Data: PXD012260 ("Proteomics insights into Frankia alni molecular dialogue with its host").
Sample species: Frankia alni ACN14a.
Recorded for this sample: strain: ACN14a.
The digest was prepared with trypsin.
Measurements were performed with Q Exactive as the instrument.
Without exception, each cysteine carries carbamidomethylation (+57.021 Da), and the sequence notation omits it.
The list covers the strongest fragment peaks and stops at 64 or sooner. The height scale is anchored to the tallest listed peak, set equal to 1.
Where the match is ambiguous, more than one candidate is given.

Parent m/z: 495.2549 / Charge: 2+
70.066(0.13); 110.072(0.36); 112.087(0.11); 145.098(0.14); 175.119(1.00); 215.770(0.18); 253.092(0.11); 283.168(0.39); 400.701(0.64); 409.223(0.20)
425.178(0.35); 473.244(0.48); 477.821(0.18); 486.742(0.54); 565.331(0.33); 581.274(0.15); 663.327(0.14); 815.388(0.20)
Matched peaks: {"175.119": "y1", "409.223": "y3", "565.331": "y4", "283.168": "y4 2+", "425.178": "b4", "581.274": "b5", "815.388": "b7", "663.327": "y5-NH3", "400.701": "y6-NH3 2+", "145.098": "a2", "486.742": "parent-NH3 2+", "253.092": "HD internal", "70.066": "immonium P", "110.072": "immonium H", "112.087": "immonium R-NH3"}
Possible sequences: {"TAHDRPHR": "probable"}
Mods: none; Chemical formula: C40H64N18O12; Theoretical neutral mass: 988.4951 Da; Bond coverage: 3 of 7; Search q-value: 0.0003; Protein match: DUF58 domain-containing protein (FRAAL2158, Q0RNS9); Protein positions: 164-171; Taxon: Frankia alni